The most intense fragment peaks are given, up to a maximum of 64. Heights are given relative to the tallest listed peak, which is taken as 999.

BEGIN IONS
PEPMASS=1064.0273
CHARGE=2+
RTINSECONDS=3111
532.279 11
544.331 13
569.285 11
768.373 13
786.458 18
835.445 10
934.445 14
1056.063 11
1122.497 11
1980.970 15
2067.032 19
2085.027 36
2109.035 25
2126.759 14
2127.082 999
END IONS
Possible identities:
#1 TQTTHAQPDDLIDFFHLK | tentative
Labelled peaks: 544.331 -> y4 | 768.373 -> b7 | 934.445 -> b16^2 | 1980.970 -> b17

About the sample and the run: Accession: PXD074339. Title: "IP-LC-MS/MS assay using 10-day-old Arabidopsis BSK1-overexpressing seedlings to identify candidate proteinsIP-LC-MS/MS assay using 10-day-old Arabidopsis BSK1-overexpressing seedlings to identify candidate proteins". Sample: Arabidopsis thaliana. Conditions of this sample: material: seedlings; time: 10 days; extract: anti-GFP immunoprecipitation. Proteolysis was carried out with trypsin. The instrument was timsTOF Pro, and the fragmentation method was CID.